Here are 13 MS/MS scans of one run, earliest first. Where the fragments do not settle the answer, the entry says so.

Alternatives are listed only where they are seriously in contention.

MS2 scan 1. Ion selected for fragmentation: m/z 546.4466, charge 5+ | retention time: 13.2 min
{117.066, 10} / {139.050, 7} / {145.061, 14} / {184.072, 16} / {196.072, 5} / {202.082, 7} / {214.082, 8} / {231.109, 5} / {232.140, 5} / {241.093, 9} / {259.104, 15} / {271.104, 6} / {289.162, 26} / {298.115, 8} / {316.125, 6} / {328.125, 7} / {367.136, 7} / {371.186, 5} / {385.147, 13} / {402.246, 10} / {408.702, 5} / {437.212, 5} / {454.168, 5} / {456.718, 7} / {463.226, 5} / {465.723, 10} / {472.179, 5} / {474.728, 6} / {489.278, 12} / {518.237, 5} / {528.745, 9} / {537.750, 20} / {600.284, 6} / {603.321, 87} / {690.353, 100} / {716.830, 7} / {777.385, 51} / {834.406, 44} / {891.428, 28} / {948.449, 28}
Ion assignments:
  463.226 y5
  600.284 y6 +H
  518.237 y10 2+
  145.061 b2 +SG
  716.830 b15 2+
  528.745 b10-NH3 2+
  117.066 a2
Call: SGQSSRGERQGSSAGSSSSYGQHGSGSR
Confidence: possible, 60%
Runners-up: -

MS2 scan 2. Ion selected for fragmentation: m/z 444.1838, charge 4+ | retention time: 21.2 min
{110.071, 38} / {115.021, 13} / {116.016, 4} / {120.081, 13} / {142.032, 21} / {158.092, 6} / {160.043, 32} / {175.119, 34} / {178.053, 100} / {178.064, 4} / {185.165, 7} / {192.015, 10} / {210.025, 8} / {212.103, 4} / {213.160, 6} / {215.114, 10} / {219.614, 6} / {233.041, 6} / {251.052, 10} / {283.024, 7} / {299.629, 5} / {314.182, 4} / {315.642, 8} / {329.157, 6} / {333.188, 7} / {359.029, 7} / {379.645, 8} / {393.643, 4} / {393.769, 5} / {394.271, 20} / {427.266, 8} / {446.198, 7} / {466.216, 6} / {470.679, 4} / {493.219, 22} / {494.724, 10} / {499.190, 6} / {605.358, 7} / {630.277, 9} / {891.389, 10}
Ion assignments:
  175.119 y1 +R
  333.188 y3 +SA
  493.219 y4 +C(+57.02)
  630.277 y5 +H
  315.642 y5 2+
  891.389 y8 +GGF
  446.198 y8 2+
  494.724 y9 2+ +P
  329.157 b3 +DGR
  466.216 b4 +H
  393.643 b6 2+ +C(+57.02)C(+57.02)
  470.679 b8 2+ +PG
  499.190 b9 2+ +G
  158.092 y1-NH3
  212.103 internal PGG
  110.071 imm(H)
  120.081 imm(F)
Call: DGRHC(+57.02)C(+57.02)PGGFHC(+57.02)SAR
Confidence: confident, 99%
Runners-up: -

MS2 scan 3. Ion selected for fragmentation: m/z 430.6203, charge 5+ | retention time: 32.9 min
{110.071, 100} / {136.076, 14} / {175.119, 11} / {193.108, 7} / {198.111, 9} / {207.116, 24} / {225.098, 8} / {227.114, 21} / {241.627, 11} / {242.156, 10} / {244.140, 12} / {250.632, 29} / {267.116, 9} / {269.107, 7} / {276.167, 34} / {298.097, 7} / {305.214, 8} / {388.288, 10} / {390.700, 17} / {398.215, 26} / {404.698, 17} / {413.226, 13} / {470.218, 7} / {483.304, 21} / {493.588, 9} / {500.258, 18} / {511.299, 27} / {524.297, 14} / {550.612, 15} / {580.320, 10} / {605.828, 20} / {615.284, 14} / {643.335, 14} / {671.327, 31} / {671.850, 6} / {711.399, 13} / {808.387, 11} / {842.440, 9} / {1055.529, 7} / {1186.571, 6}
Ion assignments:
  175.119 y1 +R
  276.167 y2 +T
  413.226 y3 +H
  207.116 y3 2+
  500.258 y4 +S
  250.632 y4 2+
  615.284 y5 +D
  524.297 y6 2+ +K(+304.21)
  605.828 y7 2+ +Y
  493.588 y9 3+ +HM
  244.140 b2 +SR
  398.215 b4 +PG
  511.299 b5 +L
  671.327 b6 +C(+57.02)
  808.387 b7 +H
  404.698 b7 2+
  470.218 b8 2+ +M
  550.612 b11 3+ +YK(+304.21)D
  198.111 y3-H2O 2+
  241.627 y4-H2O 2+
  227.114 b2-NH3
  483.304 a5
  643.335 a6
  225.098 internal SH
  269.107 internal HM
  298.097 internal C(+57.02)H
  711.399 internal YK(+304.21)D
  842.440 internal MYK(+304.21)D
  110.071 imm(H)
  136.076 imm(Y)
  305.214 cleaved tag
Call: SRPGLC(+57.02)HMYK(+304.21)DSHTR
Confidence: confident, 99%
Runners-up: -

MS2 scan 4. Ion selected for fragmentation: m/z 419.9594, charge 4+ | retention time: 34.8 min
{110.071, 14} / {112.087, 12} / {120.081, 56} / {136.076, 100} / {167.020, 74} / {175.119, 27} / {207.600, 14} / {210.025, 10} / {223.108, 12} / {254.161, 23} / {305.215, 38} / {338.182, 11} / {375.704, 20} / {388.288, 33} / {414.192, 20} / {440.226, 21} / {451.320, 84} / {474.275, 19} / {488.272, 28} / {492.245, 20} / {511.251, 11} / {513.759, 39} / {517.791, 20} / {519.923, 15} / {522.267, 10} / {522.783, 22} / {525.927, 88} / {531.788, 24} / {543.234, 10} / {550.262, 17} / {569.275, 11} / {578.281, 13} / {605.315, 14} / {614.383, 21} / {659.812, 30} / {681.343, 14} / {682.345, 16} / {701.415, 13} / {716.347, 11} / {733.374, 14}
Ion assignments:
  175.119 y1 +R
  338.182 y2 +Y
  375.704 y5 2+ +QQR
  440.226 y6 2+ +E
  513.759 y7 2+ +F
  578.281 y8 2+ +E
  659.812 y9 2+ +Y
  492.245 y10 3+ +R
  525.927 y11 3+ +T
  522.267 b4
  605.315 y4-NH3
  733.374 y5-NH3
  569.275 y8-H2O 2+
  550.262 internal TRYE
  112.087 imm(R-NH3)
  120.081 imm(F)
  136.076 imm(Y)
Call: TTRYEFEQQRYR
Confidence: confident, 99%
Runners-up: -

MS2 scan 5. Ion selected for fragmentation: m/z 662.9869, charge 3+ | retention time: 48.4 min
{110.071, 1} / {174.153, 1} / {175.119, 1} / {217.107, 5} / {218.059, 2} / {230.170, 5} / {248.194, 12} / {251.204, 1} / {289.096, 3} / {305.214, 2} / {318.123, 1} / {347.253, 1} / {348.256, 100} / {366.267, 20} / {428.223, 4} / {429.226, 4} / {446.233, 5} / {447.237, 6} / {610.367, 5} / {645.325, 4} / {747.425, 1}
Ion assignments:
  175.119 y1 +R
  610.367 y5
  747.425 y6 +H
  218.059 b2 +C(+57.02)G
  289.096 b3 +A
  110.071 imm(H)
Call: C(+57.02)GAALADEDHSLHPPLQR
Confidence: probable, 90%
Runners-up: -

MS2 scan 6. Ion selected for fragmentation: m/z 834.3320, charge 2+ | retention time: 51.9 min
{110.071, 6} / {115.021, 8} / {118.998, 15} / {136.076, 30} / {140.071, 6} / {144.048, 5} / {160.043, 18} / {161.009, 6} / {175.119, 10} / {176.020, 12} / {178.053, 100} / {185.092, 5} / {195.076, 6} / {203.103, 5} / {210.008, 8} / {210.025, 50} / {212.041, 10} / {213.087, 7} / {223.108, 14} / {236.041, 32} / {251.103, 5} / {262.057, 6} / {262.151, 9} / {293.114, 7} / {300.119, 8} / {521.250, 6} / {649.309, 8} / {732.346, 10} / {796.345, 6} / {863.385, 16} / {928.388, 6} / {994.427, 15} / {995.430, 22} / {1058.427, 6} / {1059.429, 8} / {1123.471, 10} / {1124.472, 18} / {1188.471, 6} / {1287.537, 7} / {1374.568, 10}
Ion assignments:
  175.119 y1 +R
  262.151 y2 +S
  521.250 y4 +C(+57.02)V
  649.309 y5 +Q
  796.345 y6 +M(+15.99)
  1058.427 y8 +MM
  732.346 y6-CH4SO
  863.385 y7-CH4SO
  994.427 y8-CH4SO
  1123.471 y9-CH4SO
  213.087 b2-H2O
  300.119 b3-H2O
  203.103 a2
  136.076 imm(Y)
Call: ETSYEMMM(+15.99)QC(+57.02)VSR
Confidence: probable, 85%
Runners-up: ETSYEM(+15.99)MMQC(+57.02)VSR (unlikely, 5%)

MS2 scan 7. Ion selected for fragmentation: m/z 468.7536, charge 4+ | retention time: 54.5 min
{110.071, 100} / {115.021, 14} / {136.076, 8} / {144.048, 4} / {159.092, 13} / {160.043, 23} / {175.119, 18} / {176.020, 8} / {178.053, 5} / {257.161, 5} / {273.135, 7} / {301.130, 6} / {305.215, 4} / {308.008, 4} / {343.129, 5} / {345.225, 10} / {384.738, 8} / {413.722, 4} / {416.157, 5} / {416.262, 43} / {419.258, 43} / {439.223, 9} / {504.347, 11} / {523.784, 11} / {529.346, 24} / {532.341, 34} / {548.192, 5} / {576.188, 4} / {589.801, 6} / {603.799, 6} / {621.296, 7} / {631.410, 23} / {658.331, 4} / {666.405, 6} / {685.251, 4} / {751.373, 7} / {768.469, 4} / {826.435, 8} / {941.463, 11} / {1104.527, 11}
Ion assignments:
  175.119 y1 +R
  345.225 y3 +AV
  416.262 y4 +A
  529.346 y5 +L
  666.405 y6 +H
  826.435 y7 +C(+57.02)
  413.722 y7 2+
  941.463 y8 +D
  1104.527 y9 +Y
  621.296 y10 2+ +H
  419.258 b1 +(+304.21)-N
  532.341 b2 +I
  631.410 b3 +V
  768.469 b4 +H
  384.738 b4 2+
  523.784 b6 2+ +YD
  603.799 b7 2+ +C(+57.02)
  257.161 y2-NH3
  504.347 a2
  273.135 internal HY-CO
  301.130 internal HY
  416.157 internal HYD
  576.188 internal HYDC(+57.02)
  110.071 imm(H)
  136.076 imm(Y)
  305.215 cleaved tag
Call: (+304.21)-NIVHYDC(+57.02)HLAAVR
Confidence: confident, 99%
Runners-up: -

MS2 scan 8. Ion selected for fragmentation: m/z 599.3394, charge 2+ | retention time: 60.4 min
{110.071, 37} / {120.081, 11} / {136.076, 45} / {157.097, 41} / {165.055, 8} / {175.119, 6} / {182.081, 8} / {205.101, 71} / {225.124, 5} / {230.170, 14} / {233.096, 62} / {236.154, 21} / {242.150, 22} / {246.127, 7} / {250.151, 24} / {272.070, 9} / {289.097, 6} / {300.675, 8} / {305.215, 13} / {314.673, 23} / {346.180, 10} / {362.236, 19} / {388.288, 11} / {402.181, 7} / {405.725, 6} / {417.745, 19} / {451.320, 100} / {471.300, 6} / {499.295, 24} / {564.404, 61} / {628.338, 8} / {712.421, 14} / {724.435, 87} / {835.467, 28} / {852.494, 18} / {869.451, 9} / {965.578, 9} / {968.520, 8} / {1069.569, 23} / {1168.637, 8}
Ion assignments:
  451.320 y1 +K(+304.21)
  564.404 y2 +L
  724.435 y3 +C(+57.02)
  852.494 y4 +Q
  965.578 y5 +L
  233.096 b2 +TM
  346.180 b3 +L
  835.467 y4-NH3
  205.101 a2
  242.150 internal LQ
  289.097 internal QC(+57.02)
  402.181 internal LQC(+57.02)
  305.215 cleaved tag
Call: TMLQC(+57.02)LK(+304.21)
Confidence: confident, 99%
Runners-up: -

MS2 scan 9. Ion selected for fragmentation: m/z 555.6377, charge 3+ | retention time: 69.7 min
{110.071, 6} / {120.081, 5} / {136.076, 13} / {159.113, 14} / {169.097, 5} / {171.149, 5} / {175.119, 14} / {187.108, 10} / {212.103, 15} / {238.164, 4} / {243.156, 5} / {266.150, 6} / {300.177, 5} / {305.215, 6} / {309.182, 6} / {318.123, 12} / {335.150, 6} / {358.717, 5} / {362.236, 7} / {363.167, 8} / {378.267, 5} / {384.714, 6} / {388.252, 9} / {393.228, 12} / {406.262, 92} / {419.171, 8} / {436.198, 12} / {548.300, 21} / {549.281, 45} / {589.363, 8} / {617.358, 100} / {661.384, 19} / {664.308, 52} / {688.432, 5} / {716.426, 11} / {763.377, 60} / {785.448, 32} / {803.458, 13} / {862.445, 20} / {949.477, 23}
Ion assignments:
  175.119 y1 +R
  335.150 y2 +C(+57.02)
  436.198 y3 +T
  549.281 y4 +L
  664.308 y5 +D
  763.377 y6 +V
  862.445 y7 +V
  949.477 y8 +S
  406.262 b1 +(+304.21)-T
  617.358 b3 +PN
  716.426 b4 +V
  803.458 b5 +S
  318.123 y2-NH3
  419.171 y3-NH3
  785.448 b5-H2O
  378.267 a1
  589.363 a3
  688.432 a4
  159.113 internal VS-CO
  169.097 internal VS-H2O
  187.108 internal VS
  212.103 internal PN
  305.215 cleaved tag
Call: (+304.21)-TPNVSVVDLTC(+57.02)R
Confidence: confident, 99%
Runners-up: -

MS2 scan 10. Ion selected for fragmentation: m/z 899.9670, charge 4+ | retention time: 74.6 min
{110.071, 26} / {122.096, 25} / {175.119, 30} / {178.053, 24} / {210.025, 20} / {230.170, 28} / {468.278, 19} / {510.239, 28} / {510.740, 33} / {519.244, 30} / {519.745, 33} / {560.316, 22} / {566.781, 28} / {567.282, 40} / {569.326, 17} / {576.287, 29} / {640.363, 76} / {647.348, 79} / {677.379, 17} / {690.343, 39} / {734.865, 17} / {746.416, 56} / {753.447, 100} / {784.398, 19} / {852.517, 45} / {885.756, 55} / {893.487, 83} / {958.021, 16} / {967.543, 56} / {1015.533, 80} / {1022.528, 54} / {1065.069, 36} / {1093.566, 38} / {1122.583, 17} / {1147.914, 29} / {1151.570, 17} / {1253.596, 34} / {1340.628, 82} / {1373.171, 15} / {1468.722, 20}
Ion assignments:
  175.119 y1 +R
  560.316 y5
  647.348 y6 +S
  746.416 y7 +V
  893.487 y8 +F
  1022.528 y9 +E
  1093.566 y10 +A
  1253.596 y11 +C(+57.02)
  1340.628 y12 +S
  677.379 internal K(+304.21)ED
Call: YTALVDQEEK(+304.21)EDVK(+304.21)SC(+57.02)AEFVSGSQLR
Confidence: probable, 90%
Runners-up: -

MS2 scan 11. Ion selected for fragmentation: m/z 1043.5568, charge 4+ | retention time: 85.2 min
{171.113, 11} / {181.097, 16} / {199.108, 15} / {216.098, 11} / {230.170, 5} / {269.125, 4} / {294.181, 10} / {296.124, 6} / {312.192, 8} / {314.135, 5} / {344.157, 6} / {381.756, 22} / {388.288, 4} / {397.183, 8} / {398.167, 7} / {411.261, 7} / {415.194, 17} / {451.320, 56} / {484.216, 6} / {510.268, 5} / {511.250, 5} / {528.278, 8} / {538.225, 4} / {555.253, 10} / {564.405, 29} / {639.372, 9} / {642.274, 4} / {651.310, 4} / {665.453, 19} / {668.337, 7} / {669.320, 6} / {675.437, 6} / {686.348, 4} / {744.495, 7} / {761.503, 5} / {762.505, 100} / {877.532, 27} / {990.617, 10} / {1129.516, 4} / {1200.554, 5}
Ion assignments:
  451.320 y1 +K(+304.21)
  564.405 y2 +I
  665.453 y3 +T
  762.505 y4 +P
  381.756 y4 2+
  877.532 y5 +D
  990.617 y6 +L
  216.098 b2 +NT
  344.157 b4 +AG
  415.194 b5 +A
  528.278 b6 +I
  686.348 b8 +SA
  744.495 y4-H2O
  269.125 b3-H2O
  397.183 b5-H2O
  398.167 b5-NH3
  510.268 b6-H2O
  511.250 b6-NH3
  668.337 b8-H2O
  669.320 b8-NH3
  171.113 internal PT-CO
  181.097 internal PT-H2O
  199.108 internal PT
  294.181 internal PTI-H2O
  296.124 internal PSE-H2O
  312.192 internal PTI
  314.135 internal PSE
  411.261 internal PTIV
  639.372 internal PTIVLD
Call: NTAGAISAPSESTGTIIC(+57.02)K(+304.21)DEYEAPTIVLDPTIK(+304.21)
Confidence: probable, 90%
Runners-up: -

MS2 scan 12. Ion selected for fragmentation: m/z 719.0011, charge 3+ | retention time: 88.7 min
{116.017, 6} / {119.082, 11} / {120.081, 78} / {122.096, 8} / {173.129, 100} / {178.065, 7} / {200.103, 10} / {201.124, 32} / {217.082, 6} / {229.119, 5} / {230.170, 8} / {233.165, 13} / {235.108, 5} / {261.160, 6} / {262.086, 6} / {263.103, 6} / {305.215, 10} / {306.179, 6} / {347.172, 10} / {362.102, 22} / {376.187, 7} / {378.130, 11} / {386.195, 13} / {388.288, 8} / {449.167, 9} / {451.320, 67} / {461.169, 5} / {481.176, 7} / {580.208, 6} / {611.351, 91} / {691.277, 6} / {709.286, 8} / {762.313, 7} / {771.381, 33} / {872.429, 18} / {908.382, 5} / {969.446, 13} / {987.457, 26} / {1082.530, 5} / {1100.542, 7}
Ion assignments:
  451.320 y1 +K(+304.21)
  611.351 y2 +C(+57.02)
  306.179 y2 2+
  771.381 y3 +C(+57.02)
  386.195 y3 2+
  872.429 y4 +T
  987.457 y5 +D
  1100.542 y6 +L
  201.124 b2 +TV
  709.286 b6
  908.382 b8 +AQ
  969.446 y5-H2O
  1082.530 y6-H2O
  691.277 b6-H2O
  762.313 b7-H2O
  173.129 a2
  200.103 internal AQ
  217.082 internal DT
  229.119 internal LD
  233.165 internal FL-CO
  235.108 internal DF-CO
  261.160 internal FL
  262.086 internal TC(+57.02)
  263.103 internal DF
  347.172 internal FAQ
  362.102 internal MDD
  376.187 internal FLD
  378.130 internal DDF
  449.167 internal DDFA
  461.169 internal VMDD
  120.081 imm(F)
  305.215 cleaved tag
Call: TVMDDFAQFLDTC(+57.02)C(+57.02)K(+304.21)
Confidence: confident, 99%
Runners-up: -

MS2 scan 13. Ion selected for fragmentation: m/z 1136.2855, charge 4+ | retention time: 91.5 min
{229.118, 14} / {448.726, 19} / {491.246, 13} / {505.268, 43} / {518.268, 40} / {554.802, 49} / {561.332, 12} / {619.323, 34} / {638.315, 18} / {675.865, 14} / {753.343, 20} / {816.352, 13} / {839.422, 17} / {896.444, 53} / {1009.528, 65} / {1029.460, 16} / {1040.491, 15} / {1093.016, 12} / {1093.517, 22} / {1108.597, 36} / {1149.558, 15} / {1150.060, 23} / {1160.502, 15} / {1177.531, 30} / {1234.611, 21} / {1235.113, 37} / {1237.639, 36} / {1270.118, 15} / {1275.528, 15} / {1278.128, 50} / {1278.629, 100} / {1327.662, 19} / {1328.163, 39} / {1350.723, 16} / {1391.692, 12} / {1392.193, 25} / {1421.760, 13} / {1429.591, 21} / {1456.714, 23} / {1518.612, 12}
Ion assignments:
  518.268 y4
  1177.531 y10
  1093.016 y19 2+
  1149.558 y20 2+ +I
  1234.611 y22 2+ +GI
  1278.128 y23 2+ +S
  1327.662 y24 2+ +V
  1391.692 y25 2+ +Q
  1029.460 b9
  1160.502 b10 +M
  1275.528 b11 +D
  1518.612 b13 +EN
  816.352 b14 2+ +L
  1093.517 y19 2+ M+1
  1150.060 y20 2+ M+1
  1235.113 y22 2+ M+1
  1278.629 y23 2+ M+1
  1328.163 y24 2+ M+1
  1392.193 y25 2+ M+1
Call: VTNDARENEMDENLEQVSGIIGNLRHMALDMGNEIDTQNR
Confidence: probable, 90%
Runners-up: -

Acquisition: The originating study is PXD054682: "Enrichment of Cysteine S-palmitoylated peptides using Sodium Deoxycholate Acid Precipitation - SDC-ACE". Organisms in this study: Acyrthosiphon pisum and Mus musculus. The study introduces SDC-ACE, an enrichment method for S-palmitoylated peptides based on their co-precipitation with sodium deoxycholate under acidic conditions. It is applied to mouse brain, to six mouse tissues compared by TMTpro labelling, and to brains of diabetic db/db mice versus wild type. Carbonate membrane enrichment, NEM blocking of free cysteines, Lys-C/trypsin digestion, TMTpro labelling, SDC acid precipitation, DTT de-palmitoylation and iodoacetamide alkylation, high-pH RP fractionation into 20 fractions; nanoLC C18, Orbitrap Exploris 480, HCD. Conditions of this sample: material: tissue membrane protein fraction (pooled TMT mix of six tissues); tmt channels: kidney, heart, brain, liver, brown adipose tissue, white adipose tissue (2 replicates each), tissue mixture; extract: SDC-ACE enriched de-palmitoylated peptides; method: TMTpro labelling, high pH RP fractionation, Orbitrap Exploris 480, HCD; fraction: high pH fraction 04. Peptides were produced with trypsin as the protease. Dissociation method: HCD.